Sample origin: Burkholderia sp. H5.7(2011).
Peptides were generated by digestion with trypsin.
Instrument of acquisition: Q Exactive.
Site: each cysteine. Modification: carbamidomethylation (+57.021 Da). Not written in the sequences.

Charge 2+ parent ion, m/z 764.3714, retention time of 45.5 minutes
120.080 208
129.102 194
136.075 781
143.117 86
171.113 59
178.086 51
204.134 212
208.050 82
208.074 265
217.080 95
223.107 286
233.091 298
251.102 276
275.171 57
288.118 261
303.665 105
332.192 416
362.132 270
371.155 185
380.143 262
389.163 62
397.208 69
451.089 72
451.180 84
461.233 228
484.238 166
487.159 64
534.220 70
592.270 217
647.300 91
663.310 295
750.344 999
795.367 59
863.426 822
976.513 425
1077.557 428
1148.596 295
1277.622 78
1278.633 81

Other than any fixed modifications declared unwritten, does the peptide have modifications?
Negative.

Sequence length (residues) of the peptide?
15 residues in total.

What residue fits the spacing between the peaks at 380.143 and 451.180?
Spacing 71.037 -> alanine (A), residue mass 71.037.

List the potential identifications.
- YSEATLLSAMEGAGK	99%

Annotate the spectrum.
204.134  y2
275.171  y3
332.192  y4
461.233  y5
592.270  y6
663.310  y7
750.344  y8
863.426  y9
976.513  y10
1077.557  y11
1148.596  y12
251.102  b2
380.143  b3
451.180  b4
129.102  y1-H2O
233.091  b2-H2O
362.132  b3-H2O
534.220  b5-H2O
647.300  b6-H2O
223.107  a2
217.080  int SE
288.118  int SEA
389.163  int SEAT
136.075  immonium Y